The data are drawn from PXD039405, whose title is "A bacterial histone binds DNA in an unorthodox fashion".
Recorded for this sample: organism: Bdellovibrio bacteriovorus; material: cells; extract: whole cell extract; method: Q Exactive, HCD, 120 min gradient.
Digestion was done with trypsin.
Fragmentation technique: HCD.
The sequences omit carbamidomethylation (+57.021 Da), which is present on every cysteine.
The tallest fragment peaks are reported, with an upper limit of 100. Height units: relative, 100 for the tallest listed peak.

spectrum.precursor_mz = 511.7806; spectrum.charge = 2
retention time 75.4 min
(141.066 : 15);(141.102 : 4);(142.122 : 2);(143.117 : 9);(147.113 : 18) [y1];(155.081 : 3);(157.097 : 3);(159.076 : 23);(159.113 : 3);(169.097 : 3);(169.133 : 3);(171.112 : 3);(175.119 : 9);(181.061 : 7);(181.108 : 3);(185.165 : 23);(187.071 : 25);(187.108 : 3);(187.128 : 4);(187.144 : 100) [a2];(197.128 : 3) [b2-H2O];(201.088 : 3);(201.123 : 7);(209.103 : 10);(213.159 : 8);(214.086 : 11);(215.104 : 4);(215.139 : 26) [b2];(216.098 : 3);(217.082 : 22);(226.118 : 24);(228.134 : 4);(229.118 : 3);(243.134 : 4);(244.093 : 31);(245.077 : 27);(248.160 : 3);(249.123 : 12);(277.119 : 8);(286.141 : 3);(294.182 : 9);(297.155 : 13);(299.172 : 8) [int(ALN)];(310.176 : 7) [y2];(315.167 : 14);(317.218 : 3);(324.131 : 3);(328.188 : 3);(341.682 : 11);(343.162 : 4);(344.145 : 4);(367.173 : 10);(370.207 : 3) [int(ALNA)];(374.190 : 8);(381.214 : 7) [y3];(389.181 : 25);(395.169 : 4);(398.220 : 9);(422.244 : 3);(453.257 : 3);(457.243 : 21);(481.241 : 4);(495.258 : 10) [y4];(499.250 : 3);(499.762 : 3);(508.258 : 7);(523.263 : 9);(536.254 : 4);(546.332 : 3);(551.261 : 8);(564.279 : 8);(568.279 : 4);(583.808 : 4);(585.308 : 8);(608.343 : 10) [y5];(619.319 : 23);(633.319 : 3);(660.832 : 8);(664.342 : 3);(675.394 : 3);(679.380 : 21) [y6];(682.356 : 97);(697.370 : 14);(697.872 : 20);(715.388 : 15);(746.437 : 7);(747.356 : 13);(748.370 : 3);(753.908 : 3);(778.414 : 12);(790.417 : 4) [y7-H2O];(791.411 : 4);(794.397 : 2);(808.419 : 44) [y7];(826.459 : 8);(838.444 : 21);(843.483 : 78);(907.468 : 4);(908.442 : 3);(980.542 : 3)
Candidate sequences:
#1 TLEALNAYK | 99%
Calculated monoisotopic mass: 1021.5444 Da
Precursor error: +2.2 ppm
Backbone bonds with an ion: 7 of 8
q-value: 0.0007
Observed mass: 1021.547 Da
Order not shown by the fragments: T1-L2
Another precursor seems to contribute: GEGVPQYFK (2+), giving 187.07 [b2], 244.09 [b3], 294.18 [y2], 343.16 [b4], 457.24 [y3], 585.31 [y4], 682.36 [y5], 838.44 [y7]